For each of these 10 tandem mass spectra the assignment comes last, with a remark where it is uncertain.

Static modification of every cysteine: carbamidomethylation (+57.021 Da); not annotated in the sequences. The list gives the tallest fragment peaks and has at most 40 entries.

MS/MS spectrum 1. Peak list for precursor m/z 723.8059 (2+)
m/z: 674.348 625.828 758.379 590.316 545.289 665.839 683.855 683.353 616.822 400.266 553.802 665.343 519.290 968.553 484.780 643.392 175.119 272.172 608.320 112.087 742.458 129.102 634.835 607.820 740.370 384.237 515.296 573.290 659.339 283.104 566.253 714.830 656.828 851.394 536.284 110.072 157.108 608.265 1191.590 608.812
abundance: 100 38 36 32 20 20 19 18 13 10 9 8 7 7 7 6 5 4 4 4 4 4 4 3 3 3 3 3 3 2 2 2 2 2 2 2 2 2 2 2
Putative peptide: unassigned

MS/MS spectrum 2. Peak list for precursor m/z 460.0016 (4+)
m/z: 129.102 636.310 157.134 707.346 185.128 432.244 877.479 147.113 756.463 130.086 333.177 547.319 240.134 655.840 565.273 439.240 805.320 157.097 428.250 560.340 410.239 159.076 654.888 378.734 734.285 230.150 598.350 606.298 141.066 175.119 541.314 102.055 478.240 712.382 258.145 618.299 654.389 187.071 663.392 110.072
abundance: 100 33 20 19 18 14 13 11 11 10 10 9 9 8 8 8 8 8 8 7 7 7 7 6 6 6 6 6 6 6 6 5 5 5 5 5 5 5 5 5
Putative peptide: VGEKLATKSS[Phospho]PVKVGEK
Match confidence: tentative
Next best: VGEKLAT[Phospho]KSSPVKVGEK, speculative; VGEKLATKS[Phospho]SPVKVGEK, speculative
The doubt is over which residue is modified.
Taxon: Homo sapiens
Ions assigned, taking the likeliest candidate: 102.055 -> imm(E); 129.102 -> a2; 130.086 -> y1-17; 147.113 -> y1; 157.097 -> b2; 157.134 -> internal-LA-28; 159.076 -> internal-GE-28; 185.128 -> internal-LA; 187.071 -> internal-GE; 230.150 -> internal-TK; 258.145 -> a3; 333.177 -> y3; 378.734 -> y7(2+); 428.250 -> internal-GEKL; 432.244 -> y4; 560.340 -> y5; 598.350 -> b6; 654.389 -> b13-98(2+); 654.888 -> b13-98(2+) iso1; 655.840 -> y12(2+); 663.392 -> y13-98(2+); 712.382 -> y13(2+); 756.463 -> y7

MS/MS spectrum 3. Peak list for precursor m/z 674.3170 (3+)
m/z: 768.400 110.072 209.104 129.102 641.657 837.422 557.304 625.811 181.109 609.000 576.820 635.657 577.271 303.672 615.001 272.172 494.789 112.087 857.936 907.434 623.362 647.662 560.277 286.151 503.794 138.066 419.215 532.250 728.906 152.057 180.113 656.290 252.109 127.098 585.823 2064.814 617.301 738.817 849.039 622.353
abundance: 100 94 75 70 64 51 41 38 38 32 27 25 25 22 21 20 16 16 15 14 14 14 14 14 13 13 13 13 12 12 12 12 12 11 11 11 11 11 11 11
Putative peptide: unassigned

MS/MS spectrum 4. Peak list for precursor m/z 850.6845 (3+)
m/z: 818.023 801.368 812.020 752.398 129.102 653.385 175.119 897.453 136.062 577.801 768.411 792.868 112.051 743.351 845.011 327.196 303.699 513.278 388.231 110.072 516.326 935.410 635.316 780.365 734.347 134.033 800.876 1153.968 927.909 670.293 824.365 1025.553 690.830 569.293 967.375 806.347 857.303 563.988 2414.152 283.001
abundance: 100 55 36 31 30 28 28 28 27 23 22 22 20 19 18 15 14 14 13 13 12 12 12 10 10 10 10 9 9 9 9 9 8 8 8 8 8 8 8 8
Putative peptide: KDDSHS[Phospho]AEDSEDEKEDHKNVR
Match confidence: fair
Next best: KDDS[Phospho]HSAEDSEDEKEDHKNVR, speculative; KDDSHSAEDS[Phospho]EDEKEDHKNVR, speculative
The doubt is over which residue is modified.
Taxon: Homo sapiens
Ions assigned, taking the likeliest candidate: 110.072 -> imm(H); 175.119 -> y1; 327.196 -> y5(2+); 388.231 -> y3; 513.278 -> y8(2+); 516.326 -> y4; 577.801 -> y9(2+); 635.316 -> y10(2+); 653.385 -> y5; 690.830 -> y11-18(2+); 734.347 -> y12-18(2+); 743.351 -> y12(2+); 768.411 -> y6; 818.023 -> prec-98(3+); 845.011 -> prec-17(3+); 897.453 -> y7; 935.410 -> y16-98(2+); 967.375 -> b9-98; 1025.553 -> y8; 1153.968 -> y19(2+)

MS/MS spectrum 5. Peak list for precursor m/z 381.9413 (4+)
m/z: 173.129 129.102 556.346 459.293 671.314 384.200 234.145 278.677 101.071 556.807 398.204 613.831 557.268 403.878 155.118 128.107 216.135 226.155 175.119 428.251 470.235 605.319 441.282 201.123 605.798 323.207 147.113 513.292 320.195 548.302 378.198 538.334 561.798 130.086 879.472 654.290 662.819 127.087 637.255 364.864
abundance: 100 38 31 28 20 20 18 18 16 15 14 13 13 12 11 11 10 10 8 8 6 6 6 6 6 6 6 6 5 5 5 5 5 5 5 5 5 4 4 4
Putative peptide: TVNSTRET[Phospho]PPKSK
Match confidence: good
Next best: TVNST[Phospho]RETPPKSK, speculative
The doubt is over which residue is modified.
Taxon: Homo sapiens
Order not shown by the fragments: T1-V2, S4-T8, P10-K11
Ions assigned, taking the likeliest candidate: 129.102 -> y1-18; 130.086 -> y1-17; 147.113 -> y1; 173.129 -> a2; 201.123 -> b2; 216.135 -> y2-18; 226.155 -> internal-PK; 234.145 -> y2; 278.677 -> y5(2+); 320.195 -> y6-98(2+); 323.207 -> internal-PPK; 441.282 -> y4-18; 459.293 -> y4; 513.292 -> y9-98(2+); 538.334 -> y5-18; 556.346 -> y5; 556.807 -> y10-98(2+); 605.798 -> y10(2+); 613.831 -> y11-98(2+); 662.819 -> y11(2+)

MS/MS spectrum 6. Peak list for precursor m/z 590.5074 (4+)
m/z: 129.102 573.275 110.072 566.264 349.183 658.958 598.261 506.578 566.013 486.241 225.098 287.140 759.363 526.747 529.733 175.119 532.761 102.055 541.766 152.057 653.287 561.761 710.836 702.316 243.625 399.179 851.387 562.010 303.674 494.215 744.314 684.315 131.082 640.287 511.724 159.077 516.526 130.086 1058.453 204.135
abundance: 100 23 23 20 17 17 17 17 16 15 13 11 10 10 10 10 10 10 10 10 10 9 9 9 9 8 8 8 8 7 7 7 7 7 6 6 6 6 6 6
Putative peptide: GTKGSEDS[Phospho]PPKHAGNNESHSSR
Match confidence: good
Taxon: Homo sapiens
Order not shown by the fragments: G1-T2, K3-S8, P10-K11, G14-N16
Ions assigned: 102.055 -> imm(E); 110.072 -> imm(H); 131.082 -> a2; 159.077 -> b2; 175.119 -> y1; 225.098 -> internal-SH; 243.625 -> y4(2+); 287.140 -> y5(2+); 349.183 -> y3; 399.179 -> y11(3+); 486.241 -> y4; 494.215 -> y9(2+); 506.578 -> y14(3+); 529.733 -> y10(2+); 566.013 -> prec-98(4+); 566.264 -> prec-98(4+) iso1; 573.275 -> y5; 598.261 -> y11(2+); 702.316 -> y6; 710.836 -> y13(2+); 744.314 -> b8-98; 759.363 -> y14(2+); 851.387 -> y16-98(2+); 1058.453 -> y10

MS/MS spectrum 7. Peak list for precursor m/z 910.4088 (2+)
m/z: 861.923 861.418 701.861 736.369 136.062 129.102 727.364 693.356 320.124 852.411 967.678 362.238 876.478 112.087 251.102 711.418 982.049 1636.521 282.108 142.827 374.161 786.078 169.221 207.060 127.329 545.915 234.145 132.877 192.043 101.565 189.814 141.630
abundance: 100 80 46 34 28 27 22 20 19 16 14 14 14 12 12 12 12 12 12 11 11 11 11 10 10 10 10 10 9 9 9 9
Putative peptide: not identified

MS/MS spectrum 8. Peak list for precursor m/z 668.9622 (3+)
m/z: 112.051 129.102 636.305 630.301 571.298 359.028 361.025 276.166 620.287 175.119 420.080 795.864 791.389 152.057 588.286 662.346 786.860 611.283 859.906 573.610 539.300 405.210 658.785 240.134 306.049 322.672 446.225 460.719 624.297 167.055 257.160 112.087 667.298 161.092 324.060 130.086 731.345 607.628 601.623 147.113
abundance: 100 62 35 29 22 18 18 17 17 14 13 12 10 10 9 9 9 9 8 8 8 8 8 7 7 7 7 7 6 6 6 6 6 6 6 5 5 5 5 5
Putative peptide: STKEKQS[Phospho]SEEEEKETR
Match confidence: tentative
Next best: STKEKQSS[Phospho]EEEEKETR, tentative
The doubt is over which residue is modified.
Taxon: Homo sapiens
Ions assigned, taking the likeliest candidate: 112.087 -> imm(R-17); 161.092 -> a2; 175.119 -> y1; 276.166 -> y2; 322.672 -> y5-18(2+); 405.210 -> y3; 446.225 -> b4; 460.719 -> y7(2+); 636.305 -> prec-98(3+); 662.346 -> y5; 667.298 -> y11-98(2+); 731.345 -> y12-98(2+); 791.389 -> y6; 795.864 -> y13-98(2+); 859.906 -> y14-98(2+)

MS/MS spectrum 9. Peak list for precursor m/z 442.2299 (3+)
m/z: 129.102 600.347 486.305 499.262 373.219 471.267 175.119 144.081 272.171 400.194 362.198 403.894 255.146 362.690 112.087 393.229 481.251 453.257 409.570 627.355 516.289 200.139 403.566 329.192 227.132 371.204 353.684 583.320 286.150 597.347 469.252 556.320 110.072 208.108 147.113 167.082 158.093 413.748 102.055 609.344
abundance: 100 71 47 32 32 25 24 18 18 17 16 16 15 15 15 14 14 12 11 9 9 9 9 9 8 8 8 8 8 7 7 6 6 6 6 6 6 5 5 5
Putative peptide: RSSS[Phospho]VKNITPR
Match confidence: tentative
Next best: RSS[Phospho]SVKNITPR, speculative; RS[Phospho]SSVKNITPR, speculative
The doubt is over which residue is modified.
Taxon: Homo sapiens
Ions assigned, taking the likeliest candidate: 112.087 -> imm(R-17); 158.093 -> y1-17; 175.119 -> y1; 255.146 -> y2-17; 272.171 -> y2; 371.204 -> b7-98(2+); 373.219 -> y3; 400.194 -> b4-98; 409.570 -> prec-98(3+); 486.305 -> y4; 499.262 -> b5-98; 583.320 -> y5-17; 600.347 -> y5; 627.355 -> b6-98

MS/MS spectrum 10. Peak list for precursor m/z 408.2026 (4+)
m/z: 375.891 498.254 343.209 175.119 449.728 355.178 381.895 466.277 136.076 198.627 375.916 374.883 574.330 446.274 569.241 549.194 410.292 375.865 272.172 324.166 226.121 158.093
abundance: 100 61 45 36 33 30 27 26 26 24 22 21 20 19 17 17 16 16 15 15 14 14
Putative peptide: unknown

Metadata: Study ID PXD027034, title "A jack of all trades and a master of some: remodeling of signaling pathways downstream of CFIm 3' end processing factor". Sample species: Homo sapiens. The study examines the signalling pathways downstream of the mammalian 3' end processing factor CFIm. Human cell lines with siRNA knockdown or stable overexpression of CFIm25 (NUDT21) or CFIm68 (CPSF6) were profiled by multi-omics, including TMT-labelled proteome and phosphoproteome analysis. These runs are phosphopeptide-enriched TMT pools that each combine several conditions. The mass spectrometer was Q Exactive HF.